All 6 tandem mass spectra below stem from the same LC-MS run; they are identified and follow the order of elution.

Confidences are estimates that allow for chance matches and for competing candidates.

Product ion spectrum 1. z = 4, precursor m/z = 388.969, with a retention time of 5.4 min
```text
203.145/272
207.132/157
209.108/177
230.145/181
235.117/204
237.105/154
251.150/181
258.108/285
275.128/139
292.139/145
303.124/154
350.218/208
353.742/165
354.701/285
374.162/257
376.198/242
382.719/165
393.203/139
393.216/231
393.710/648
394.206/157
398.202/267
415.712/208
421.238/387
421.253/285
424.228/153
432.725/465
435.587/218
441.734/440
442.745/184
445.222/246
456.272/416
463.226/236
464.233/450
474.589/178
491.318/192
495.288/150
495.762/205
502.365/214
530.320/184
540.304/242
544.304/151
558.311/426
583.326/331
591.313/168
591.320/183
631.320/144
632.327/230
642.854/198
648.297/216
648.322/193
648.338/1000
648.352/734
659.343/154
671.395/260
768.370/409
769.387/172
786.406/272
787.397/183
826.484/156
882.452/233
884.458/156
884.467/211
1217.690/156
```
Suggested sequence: LHHAVIPHGKGGRSS
Confidence: secure
PTMs: none
Order not fixed by the main ion series: L1-H2, A4-V5, G11-S15
Assigned peaks: 251.150 = b2, 292.139 = internal-PHG, 393.203 = y8++, 421.253 = internal-HAVI, 432.725 = y9-H2O++, 441.734 = y9++, 445.222 = y5-H2O, 463.226 = y5, 530.320 = a5, 540.304 = b5-H2O, 558.311 = b5, 583.326 = y12++, 591.320 = y6, 631.320 = y7-NH3, 642.854 = y13-H2O++, 648.338 = y7, 671.395 = b6, 768.370 = y8-NH3, 882.452 = y9

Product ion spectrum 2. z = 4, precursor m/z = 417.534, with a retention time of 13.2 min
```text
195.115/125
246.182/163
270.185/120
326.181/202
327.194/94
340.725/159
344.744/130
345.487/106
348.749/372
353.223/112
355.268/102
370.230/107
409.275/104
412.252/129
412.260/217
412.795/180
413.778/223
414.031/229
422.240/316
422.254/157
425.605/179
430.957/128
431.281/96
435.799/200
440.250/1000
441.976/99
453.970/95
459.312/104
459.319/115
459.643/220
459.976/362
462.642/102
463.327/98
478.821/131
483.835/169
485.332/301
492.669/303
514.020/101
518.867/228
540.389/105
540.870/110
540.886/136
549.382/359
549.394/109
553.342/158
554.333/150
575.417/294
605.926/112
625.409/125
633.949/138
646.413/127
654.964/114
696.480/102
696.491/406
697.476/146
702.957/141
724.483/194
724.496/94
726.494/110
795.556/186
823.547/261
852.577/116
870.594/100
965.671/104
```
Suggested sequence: QSKILKVIRKNIVK
Confidence: probable
PTMs: none
Order not fixed by the main ion series: Q1-K3, I8-I12, V13-K14
Assigned peaks: 246.182 = y2, 326.181 = b3-H2O, 340.725 = b6-H2O++, 435.799 = y7++, 440.250 = b4-NH3, 441.976 = y11+++, 485.332 = y8++, 540.870 = y9-NH3++, 549.382 = y9++, 553.342 = b5-NH3, 605.926 = y10++, 646.413 = b11-NH3++, 702.957 = b12-NH3++, 870.594 = y7

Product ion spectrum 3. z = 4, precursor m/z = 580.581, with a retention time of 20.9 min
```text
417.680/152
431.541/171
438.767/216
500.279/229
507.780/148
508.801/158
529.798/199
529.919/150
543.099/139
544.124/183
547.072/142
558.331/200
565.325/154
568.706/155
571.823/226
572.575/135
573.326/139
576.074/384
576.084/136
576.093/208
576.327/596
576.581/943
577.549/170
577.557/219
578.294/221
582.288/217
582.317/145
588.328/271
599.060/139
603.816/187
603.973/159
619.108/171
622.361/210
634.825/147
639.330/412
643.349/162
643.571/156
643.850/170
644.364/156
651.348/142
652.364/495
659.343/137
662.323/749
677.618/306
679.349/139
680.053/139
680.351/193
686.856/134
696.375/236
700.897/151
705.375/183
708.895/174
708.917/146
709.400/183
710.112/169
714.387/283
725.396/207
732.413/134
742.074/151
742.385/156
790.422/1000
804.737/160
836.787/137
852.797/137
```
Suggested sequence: GYRLGDKILQVSFKTNKSHK
Confidence: probable
PTMs: none
Order not fixed by the main ion series: G1-D6, S12-K14, T15-K20
Assigned peaks: 500.279 = b9-NH3++, 508.801 = b9++, 529.798 = y9-H2O++, 576.074 = parent-H2O++++, 576.327 = parent-NH3++++, 576.581 = parent-NH3++++ isotope, 588.328 = y10++, 622.361 = b11++, 643.349 = y11-H2O++, 643.850 = y11-NH3++, 652.364 = y11++, 662.323 = b6, 696.375 = y6-H2O, 708.895 = y12++, 709.400 = y12++ isotope, 714.387 = y6, 790.422 = b7

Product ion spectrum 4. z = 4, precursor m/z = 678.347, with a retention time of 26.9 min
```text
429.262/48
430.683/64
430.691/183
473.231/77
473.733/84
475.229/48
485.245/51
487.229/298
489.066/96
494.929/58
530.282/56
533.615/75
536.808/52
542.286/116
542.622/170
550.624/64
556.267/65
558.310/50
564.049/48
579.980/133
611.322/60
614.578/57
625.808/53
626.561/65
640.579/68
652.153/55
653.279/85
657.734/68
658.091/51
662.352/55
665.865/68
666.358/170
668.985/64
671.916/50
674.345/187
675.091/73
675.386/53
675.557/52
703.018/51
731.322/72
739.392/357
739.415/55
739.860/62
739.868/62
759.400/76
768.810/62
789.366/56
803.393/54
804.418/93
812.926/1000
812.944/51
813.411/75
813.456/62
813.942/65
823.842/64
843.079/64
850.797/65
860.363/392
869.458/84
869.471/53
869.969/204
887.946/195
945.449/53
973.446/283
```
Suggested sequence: SPSKESDELIFFVNGKKVTERNAD
Confidence: probable
PTMs: none
Order not fixed by the main ion series: S1-D7, V13-E20, R21-D24
Assigned peaks: 430.683 = b8++, 475.229 = y4, 487.229 = b9++, 542.286 = y14+++, 542.622 = y14+++ isotope, 579.980 = y15+++, 665.865 = y12++, 731.322 = b7, 739.392 = y13++, 804.418 = y14-NH3++, 812.926 = y14++, 860.363 = b8, 869.471 = y15++, 945.449 = a9, 973.446 = b9

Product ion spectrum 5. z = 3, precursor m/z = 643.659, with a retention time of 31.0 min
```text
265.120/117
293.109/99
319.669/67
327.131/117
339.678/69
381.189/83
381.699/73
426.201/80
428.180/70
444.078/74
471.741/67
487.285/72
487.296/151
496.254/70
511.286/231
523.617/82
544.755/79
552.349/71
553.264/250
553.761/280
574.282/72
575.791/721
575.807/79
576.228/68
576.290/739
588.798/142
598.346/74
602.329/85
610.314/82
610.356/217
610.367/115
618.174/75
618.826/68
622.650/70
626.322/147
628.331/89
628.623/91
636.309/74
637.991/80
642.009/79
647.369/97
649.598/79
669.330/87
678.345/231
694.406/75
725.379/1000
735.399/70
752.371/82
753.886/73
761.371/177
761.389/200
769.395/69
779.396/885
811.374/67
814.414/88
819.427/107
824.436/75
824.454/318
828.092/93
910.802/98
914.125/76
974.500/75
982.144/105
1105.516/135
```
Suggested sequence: YEKSGLTPNDVDVIELH
Confidence: probable
PTMs: none
Order not fixed by the main ion series: Y1-E2, K3-L6, P8-D10, I14-H17
Assigned peaks: 265.120 = a2, 293.109 = b2, 327.131 = internal-PND, 339.678 = b6++, 381.189 = b7-H2O++, 426.201 = internal-PNDV, 428.180 = internal-TPND, 511.286 = y4, 544.755 = b10-NH3++, 553.264 = b10++, 553.761 = b10++ isotope, 575.791 = y10++, 576.290 = y10++ isotope, 610.356 = y5, 626.322 = y11++, 637.991 = parent-NH3+++, 678.345 = b6, 725.379 = y6, 761.389 = b7-H2O, 779.396 = b7, 824.454 = y7, 1105.516 = b10

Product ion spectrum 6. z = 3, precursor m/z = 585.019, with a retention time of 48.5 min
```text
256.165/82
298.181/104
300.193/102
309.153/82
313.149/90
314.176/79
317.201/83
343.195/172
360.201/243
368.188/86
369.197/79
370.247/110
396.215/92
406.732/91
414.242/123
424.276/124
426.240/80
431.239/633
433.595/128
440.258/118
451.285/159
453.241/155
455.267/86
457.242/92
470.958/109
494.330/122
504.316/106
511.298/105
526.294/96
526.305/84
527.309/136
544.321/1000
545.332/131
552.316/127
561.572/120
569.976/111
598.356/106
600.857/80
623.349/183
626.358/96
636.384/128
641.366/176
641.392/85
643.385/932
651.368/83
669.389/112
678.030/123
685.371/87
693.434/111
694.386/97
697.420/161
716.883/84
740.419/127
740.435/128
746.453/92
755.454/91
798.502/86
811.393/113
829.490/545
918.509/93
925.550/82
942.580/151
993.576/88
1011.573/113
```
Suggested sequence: ATAVALGGVALSVVIAARN
Confidence: secure
PTMs: none
Order not fixed by the main ion series: A1-A3, A17-N19
Assigned peaks: 256.165 = internal-IAA, 300.193 = internal-LSV, 343.195 = b4, 360.201 = y3, 406.732 = y8-NH3++, 414.242 = b5, 431.239 = y4, 527.309 = b6, 544.321 = y5, 623.349 = b8-H2O, 626.358 = y6-NH3, 641.366 = b8, 643.385 = y6, 697.420 = y15-NH3++, 740.435 = b9, 746.453 = y16-H2O++, 755.454 = y16++, 829.490 = y8, 925.550 = y9-NH3, 942.580 = y9, 993.576 = b12-H2O, 1011.573 = b12

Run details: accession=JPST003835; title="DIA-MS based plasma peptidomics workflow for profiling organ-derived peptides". Sample from Mus musculus. Sample conditions: material: liver; extract: endogenous peptide extract. The analysis was done without digesting the sample with a protease. Spectrometer: timsTOF HT.